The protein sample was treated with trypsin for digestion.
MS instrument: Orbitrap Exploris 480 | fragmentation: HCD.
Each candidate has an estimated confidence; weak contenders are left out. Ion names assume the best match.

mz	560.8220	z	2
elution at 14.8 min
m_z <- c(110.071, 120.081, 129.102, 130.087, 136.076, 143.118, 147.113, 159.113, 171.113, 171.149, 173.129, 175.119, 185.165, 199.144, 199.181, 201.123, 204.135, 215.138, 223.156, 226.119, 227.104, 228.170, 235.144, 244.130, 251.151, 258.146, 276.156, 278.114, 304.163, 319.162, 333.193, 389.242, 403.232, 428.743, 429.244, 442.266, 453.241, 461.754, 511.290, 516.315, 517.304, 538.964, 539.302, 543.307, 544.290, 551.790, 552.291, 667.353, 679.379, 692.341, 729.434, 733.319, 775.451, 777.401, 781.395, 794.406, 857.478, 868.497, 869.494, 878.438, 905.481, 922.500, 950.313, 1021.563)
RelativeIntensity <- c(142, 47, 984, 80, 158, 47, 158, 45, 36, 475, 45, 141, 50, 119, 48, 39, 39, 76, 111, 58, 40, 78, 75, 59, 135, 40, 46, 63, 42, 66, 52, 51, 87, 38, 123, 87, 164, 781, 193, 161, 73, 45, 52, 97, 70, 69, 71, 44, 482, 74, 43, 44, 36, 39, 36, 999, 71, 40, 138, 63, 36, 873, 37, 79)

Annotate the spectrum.
m/z 136.076: Y immonium
m/z 171.149: a2
m/z 199.144: b2
m/z 228.170: int VK
m/z 244.130: int KD
m/z 304.163: y2
m/z 403.232: y3
m/z 442.266: b4
m/z 453.241: y7-NH3++
m/z 461.754: y7++
m/z 511.290: y8++
m/z 516.315: y4
m/z 679.379: y5
m/z 794.406: y6
m/z 905.481: y7-NH3
m/z 922.500: y7
m/z 1021.563: y8

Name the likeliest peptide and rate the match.
VVKDYIVRE (high, 99%)

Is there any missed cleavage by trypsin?
2 in total, after K3 and R8.

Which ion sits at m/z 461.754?
Ion y7++ is the peak at m/z 461.754: the last 7 residues (KDYIVRE), charge 2+.

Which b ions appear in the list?
b2 and b4.